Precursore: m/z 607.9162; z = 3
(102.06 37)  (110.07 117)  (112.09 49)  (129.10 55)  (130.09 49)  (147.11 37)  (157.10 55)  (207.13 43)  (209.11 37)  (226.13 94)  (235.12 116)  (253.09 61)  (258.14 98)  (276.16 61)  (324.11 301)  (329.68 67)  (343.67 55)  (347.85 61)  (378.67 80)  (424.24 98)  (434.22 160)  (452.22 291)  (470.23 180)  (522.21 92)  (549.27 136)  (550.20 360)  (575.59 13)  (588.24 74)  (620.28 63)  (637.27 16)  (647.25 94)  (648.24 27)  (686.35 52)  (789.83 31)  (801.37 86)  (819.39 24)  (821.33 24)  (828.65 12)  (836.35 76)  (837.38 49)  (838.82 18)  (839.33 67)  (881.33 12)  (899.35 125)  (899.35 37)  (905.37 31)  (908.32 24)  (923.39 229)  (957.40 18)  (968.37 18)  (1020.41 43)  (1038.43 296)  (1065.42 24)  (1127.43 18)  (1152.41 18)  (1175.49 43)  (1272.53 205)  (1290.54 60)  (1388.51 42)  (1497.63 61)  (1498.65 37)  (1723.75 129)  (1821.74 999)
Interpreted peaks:
  147.11 y1 +K
  276.16 y2 +E
  434.22 y4 +SA
  620.28 y6 +AD
  836.35 y8 +SE
  923.39 y9 +S
  1038.43 y10 +D
  1175.49 y11 +H
  588.24 y11²⁺
  1272.53 y12 +P
  1498.65 y14 +PE
  324.11 b2 +RS[Phospho]
  550.20 b4 +PE
  647.25 b5 +P
  899.35 b7 +HD
  1388.51 b12
  129.10 y1-H2O
  258.14 y2-H2O
  209.11 y4-NH3²⁺
  905.37 y9-H2O
  1020.41 y10-H2O
  226.13 b2-H3PO4
  452.22 b4-H3PO4
  549.27 b5-H3PO4
  686.35 b6-H3PO4
  343.67 b6-H3PO4²⁺
  801.37 b7-H3PO4
  881.33 b7-H2O
  968.37 b8-H2O
  1290.54 b12-H3PO4
  522.21 a4
  1821.74 precursor
  207.13 PH-CO internal
  235.12 PH internal
  253.09 HD internal
  110.07 imm. H
  112.09 imm. R-NH3
Ranked matches: {"RS[Phospho]PEPHDSSEADSAEK": 0.99}
PTMs: phosphorylation on S2 | Elemental formula: C69H109N22O34P | Precursor error: +2.9 ppm | Bond coverage: 10 of 15 | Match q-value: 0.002 | Residues the ladder does not order: R1-S2, P3-E4, S9-E10, A11-D12, S13-A14

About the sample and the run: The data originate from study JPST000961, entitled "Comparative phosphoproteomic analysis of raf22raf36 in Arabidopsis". Sample species: Arabidopsis thaliana. Digestion protease: trypsin. Instrument used: TripleTOF 5600.